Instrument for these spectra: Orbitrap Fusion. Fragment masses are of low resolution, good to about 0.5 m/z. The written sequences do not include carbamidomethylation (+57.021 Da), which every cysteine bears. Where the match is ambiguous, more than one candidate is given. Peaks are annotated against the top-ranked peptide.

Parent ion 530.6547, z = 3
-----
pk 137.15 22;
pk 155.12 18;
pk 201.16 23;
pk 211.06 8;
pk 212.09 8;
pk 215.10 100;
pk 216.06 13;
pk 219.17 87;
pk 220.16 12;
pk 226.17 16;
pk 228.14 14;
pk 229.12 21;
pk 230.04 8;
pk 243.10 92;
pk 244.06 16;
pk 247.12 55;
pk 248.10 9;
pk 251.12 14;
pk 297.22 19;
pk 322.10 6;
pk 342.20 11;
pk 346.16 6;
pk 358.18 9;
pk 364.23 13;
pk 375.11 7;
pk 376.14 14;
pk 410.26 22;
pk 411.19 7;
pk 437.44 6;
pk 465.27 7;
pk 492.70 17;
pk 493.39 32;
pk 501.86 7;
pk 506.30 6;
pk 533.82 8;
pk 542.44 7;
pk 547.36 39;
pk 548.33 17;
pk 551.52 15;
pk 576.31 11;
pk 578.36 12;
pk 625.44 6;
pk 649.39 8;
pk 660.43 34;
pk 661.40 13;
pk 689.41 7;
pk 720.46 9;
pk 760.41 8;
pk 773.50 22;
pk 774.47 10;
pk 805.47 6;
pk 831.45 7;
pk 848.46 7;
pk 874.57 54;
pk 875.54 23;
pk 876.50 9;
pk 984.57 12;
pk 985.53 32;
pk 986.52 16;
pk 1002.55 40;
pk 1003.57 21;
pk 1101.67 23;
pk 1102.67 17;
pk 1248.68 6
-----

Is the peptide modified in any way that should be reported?
Yes, the peptide bears a heavy SILAC label on K14.

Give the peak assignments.
- y1 +K[Label:13C(6)15N(2)], 155.12
- y2 +A, 226.17
- y3 +A, 297.22
- y4 +L, 410.26
- y5 +H, 547.36
- y6 +L, 660.43
- y7 +L, 773.50
- y8 +T, 874.57
- y9 +Q, 1002.55
- y9^2, 501.86
- y10 +V, 1101.67
- y10^2, 551.52
- y11 +F, 1248.68
- b2 +IE, 243.10
- b3 +V, 342.20
- y1-H2O, 137.15
- y9-H2O, 984.57
- y10-H2O^2, 542.44
- a2, 215.10
- y4 13C, 411.19
- y5 13C, 548.33
- y6 13C, 661.40
- y7 13C, 774.47
- y8 13C, 875.54
- y9 13C, 1003.57
- y10 13C, 1102.67

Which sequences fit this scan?
IEVFVQTLLHLAAK[Label:13C(6)15N(2)]
Conf.: 99%